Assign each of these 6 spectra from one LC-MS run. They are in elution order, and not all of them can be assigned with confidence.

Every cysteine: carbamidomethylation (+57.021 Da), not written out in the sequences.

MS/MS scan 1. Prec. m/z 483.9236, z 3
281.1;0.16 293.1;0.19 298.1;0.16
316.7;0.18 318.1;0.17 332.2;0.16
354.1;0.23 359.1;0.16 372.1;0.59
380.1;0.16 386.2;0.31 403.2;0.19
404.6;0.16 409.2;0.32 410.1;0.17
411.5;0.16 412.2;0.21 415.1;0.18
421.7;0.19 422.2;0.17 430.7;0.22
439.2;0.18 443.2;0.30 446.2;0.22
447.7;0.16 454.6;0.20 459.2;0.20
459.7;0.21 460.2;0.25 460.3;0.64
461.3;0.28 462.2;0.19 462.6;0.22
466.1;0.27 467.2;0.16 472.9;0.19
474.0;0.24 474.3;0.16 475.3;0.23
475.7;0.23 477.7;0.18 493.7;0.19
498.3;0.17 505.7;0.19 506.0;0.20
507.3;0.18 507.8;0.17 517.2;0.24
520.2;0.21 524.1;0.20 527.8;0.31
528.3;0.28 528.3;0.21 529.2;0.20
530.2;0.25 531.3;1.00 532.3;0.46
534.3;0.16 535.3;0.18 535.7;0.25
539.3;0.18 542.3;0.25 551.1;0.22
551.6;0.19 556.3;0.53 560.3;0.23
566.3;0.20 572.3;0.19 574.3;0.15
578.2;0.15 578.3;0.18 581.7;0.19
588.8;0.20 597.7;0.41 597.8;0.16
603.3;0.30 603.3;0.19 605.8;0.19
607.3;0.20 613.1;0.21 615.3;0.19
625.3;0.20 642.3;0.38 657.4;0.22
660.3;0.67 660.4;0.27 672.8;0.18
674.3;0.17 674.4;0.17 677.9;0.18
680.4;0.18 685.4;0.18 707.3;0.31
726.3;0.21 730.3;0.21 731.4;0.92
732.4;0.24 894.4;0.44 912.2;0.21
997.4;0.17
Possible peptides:
1. IEELAYAEAAK[GG]K [70%]
2. IEELAYAEAAKK[GG] [25%]
Positional isomers that this scan does not fully resolve.
From protein: Cbf5p (Q9LL82)
Position in protein: 419-430
Assignments (top candidate):
ion	m/z
b3-H2O	354.1
b3	372.1
y7^2	447.7
y3	460.3
y4	531.3
y4 iso1	532.3
b5	556.3
y5	660.3
y6	731.4
y6 iso1	732.4
y7	894.4

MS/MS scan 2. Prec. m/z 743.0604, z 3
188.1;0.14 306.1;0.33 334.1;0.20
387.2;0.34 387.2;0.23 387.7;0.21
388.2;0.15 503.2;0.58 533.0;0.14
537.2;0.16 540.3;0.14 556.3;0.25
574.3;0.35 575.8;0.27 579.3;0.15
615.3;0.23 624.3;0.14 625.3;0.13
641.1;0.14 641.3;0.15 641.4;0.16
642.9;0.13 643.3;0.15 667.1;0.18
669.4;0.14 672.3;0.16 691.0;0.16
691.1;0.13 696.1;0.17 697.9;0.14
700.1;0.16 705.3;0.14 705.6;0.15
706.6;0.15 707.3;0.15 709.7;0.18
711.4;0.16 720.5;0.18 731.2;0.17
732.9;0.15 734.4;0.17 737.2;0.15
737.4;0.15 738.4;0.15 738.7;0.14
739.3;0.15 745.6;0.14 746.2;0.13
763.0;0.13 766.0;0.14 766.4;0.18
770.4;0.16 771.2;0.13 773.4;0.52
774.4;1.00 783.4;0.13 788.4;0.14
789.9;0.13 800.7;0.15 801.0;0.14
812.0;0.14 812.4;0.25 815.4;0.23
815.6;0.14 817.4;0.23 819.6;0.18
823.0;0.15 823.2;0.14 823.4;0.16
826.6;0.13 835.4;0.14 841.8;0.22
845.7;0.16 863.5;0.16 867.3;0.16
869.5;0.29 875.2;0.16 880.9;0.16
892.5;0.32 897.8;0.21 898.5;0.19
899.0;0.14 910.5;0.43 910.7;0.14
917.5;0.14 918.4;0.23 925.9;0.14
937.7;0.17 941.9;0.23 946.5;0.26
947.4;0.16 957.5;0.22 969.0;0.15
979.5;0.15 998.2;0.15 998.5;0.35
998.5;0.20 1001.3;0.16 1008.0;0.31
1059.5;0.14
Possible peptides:
1. NGRLAMTAMLGLEVQSHITGK [45%]
2. NGRLAMTAMLGLEVQSHLTGK [45%]
I/L variants: identical fragment masses.
Assignments (top candidate):
ion	m/z
y10^2	556.3
b12^2 or a6	615.3
y12^2	641.4
b6	643.3
y7	770.4
b8	815.4
y8	869.5
b9	946.5
b9 iso1	947.4
y9	998.5
b10	1059.5

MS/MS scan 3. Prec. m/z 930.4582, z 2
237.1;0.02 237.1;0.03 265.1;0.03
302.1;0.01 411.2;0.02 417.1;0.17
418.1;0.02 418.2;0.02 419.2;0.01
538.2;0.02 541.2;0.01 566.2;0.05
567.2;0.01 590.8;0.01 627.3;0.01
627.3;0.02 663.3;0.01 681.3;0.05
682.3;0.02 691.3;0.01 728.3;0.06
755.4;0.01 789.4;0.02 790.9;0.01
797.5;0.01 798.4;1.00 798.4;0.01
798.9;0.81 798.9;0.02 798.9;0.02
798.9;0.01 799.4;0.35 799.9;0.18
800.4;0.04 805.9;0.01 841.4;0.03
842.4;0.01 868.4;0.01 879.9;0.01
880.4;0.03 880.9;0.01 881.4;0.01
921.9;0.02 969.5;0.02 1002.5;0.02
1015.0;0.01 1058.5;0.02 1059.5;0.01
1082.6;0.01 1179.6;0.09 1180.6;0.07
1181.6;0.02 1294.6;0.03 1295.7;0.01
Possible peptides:
1. TYPGFDPLQLTSEYTK [90%]
Mods: none
Theoretical neutral mass: 1858.8989 Da
Explained intensity: 45%
Assignments:
ion	m/z
a2	237.1
b2	265.1
y3	411.2
b5	566.2
b5 iso1	567.2
y5	627.3
b6	681.3
b6 iso1	682.3
y6	728.3
y14-H2O^2	789.4
y14^2	798.4
y7	841.4
y7 iso1	842.4
y15^2	880.4
y8	969.5
b9-NH3	1002.5
y10	1179.6
y10 iso1	1180.6
y11	1294.6
y11 iso1	1295.7

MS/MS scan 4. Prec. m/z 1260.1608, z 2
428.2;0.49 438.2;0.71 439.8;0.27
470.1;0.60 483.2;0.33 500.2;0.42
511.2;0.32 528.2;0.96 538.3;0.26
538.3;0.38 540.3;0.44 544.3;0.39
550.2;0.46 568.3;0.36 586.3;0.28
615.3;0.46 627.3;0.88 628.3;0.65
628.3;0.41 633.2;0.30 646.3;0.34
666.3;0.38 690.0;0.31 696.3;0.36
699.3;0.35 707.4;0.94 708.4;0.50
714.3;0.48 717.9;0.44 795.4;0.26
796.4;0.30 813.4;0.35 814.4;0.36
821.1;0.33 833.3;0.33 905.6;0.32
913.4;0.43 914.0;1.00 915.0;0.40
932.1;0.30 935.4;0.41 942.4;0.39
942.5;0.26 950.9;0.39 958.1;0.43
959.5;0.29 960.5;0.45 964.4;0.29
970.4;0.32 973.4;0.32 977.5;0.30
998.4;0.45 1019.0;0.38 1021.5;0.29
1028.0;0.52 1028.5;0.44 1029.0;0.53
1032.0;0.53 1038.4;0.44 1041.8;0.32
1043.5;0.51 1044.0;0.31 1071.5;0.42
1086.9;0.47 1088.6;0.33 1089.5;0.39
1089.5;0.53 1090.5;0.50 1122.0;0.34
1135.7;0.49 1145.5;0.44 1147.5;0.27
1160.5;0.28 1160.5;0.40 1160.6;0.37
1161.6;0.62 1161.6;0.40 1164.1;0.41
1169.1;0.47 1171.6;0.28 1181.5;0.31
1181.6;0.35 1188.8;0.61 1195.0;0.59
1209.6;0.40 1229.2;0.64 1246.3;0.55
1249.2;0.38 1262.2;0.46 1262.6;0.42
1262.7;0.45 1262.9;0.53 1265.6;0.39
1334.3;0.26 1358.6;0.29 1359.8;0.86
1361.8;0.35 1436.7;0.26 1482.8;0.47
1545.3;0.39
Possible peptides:
1. EVVEAVSVM[Oxidation]EAPPM[Oxidation]IVVGLVGYAK [99%]
Mods: oxidation on M9 and oxidation on M14
Theoretical neutral mass: 2518.3063 Da
Explained intensity: 24%
From protein: 60S large subunit ribosomal protein uL3 (A0A7L5NVJ1)
Position in protein: 71-94
Assignments:
ion	m/z
y4	438.2
b5	528.2
b6	627.3
b7-H2O	696.3
y7	707.4
y7 iso1	708.4
b7	714.3
b8-H2O	795.4
b8-NH3	796.4
b8	813.4
y9	905.6
b9-H2O	942.4
b9	960.5
y20^2	1032.0
b10-H2O	1071.5
b10	1089.5
b11	1160.5
y12	1262.7
y13	1359.8

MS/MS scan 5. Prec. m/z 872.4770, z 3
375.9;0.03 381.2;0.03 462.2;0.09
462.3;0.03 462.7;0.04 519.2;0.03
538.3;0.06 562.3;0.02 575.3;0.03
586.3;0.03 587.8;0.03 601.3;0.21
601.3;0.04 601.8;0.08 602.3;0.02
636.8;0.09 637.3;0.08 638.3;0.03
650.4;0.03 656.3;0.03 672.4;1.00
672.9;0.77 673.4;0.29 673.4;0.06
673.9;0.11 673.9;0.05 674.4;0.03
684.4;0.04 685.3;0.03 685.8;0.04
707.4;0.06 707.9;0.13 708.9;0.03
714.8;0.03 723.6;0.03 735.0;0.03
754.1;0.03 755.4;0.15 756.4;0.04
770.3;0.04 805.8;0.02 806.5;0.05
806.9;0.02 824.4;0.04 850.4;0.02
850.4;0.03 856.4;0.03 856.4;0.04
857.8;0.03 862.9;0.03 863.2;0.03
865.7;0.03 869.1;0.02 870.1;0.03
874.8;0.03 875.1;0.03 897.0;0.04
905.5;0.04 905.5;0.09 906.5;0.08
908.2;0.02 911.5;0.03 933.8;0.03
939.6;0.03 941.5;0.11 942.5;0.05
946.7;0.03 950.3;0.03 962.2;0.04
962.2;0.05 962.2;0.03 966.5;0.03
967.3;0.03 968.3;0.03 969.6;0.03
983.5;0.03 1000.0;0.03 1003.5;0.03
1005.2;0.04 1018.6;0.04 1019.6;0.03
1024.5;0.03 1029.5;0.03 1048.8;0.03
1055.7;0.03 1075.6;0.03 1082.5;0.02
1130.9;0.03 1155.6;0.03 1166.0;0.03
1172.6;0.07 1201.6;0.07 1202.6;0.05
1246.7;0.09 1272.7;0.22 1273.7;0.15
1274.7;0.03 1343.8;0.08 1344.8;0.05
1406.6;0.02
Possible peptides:
1. KEVVEAVSVMEAPPMIVVGLVGYAK [99%]
Mods: none
Theoretical neutral mass: 2614.4114 Da
Explained intensity: 46%
From protein: 60S large subunit ribosomal protein uL3 (A0A7L5NVJ1)
Position in protein: 70-94
Assignments:
ion	m/z
y3	381.2
b9-H2O^2	462.2
y5-H2O	519.2
b11^2	601.3
b12^2	636.8
y6	650.4
b6	656.3
y13^2	672.4
y7	707.4
y14^2	707.9
b7	755.4
b7 iso1	756.4
y8	806.5
b8-H2O	824.4
y9	905.5
b9	941.5
b9 iso1	942.5
b19^2	983.5
y10	1018.6
y10 iso1	1019.6
b11	1201.6
b11 iso1	1202.6
y12	1246.7
b12	1272.7
b12 iso1	1273.7
y13	1343.8
y13 iso1	1344.8

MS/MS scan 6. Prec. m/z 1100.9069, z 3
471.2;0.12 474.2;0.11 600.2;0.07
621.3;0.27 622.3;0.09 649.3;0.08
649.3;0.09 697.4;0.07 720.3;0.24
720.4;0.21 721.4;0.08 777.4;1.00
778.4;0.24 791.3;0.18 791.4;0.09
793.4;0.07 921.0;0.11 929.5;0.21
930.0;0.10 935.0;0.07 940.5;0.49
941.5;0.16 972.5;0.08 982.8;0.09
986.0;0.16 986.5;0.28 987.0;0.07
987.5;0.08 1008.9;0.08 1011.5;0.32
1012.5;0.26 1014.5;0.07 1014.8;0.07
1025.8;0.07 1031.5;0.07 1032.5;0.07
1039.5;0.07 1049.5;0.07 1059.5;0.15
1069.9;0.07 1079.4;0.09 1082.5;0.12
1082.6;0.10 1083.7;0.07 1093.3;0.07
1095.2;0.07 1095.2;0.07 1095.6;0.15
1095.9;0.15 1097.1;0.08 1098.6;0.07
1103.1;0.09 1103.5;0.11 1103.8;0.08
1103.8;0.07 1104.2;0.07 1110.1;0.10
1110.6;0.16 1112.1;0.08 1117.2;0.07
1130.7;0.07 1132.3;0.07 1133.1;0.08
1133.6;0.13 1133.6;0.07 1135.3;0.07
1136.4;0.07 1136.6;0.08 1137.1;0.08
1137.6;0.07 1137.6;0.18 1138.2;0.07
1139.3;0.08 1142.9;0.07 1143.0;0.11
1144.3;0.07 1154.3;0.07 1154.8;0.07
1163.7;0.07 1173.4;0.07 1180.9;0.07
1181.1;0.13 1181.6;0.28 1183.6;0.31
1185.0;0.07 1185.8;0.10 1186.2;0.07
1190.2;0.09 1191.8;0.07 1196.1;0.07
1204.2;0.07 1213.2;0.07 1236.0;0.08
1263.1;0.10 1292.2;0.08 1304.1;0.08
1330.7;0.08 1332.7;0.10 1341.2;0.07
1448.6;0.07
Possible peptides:
1. GIWYEAAQNAGIGVKEVAIFTAAYGVFEVAR [99%]
Mods: none
Theoretical neutral mass: 3299.6979 Da
Explained intensity: 44%
From protein: Chloroplast light-harvesting complex I protein (Lhca4, A8HPC1)
Position in protein: 156-186
Assignments:
ion	m/z
y4	474.2
y5	621.3
y5 iso1	622.3
b5	649.3
y6	720.4
y6 iso1	721.4
y7	777.4
y7 iso1	778.4
b7	791.3
b18^2	929.5
y8	940.5
y8 iso1	941.5
b19^2	986.5
y9	1011.5
y9 iso1	1012.5
b20^2	1059.5
y10	1082.5
b21^2	1110.6
b22-H2O^2	1136.6
b23^2	1181.1
y11	1183.6
y23^2	1191.8
b24^2	1263.1
y12	1330.7

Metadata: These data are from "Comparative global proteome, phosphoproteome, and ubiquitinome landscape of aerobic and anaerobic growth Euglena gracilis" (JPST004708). The origin of the sample is Euglena gracilis. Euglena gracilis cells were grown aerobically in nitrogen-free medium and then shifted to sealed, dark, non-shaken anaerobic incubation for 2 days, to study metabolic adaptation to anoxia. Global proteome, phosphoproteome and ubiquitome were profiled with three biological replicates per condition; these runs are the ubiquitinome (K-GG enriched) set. Sample details: strain: NIES-48; material: cells; treatment: anaerobic (sealed, dark, no shaking, 2 days); medium: nitrogen-free modified Cramer-Myers medium pH 3.5; extract: K-epsilon-GG ubiquitin remnant peptide enrichment; method: timsTOF HT, 60 min gradient, DDA. The peptides come from proteins digested with trypsin. Fragment tolerance: 0.5 m/z.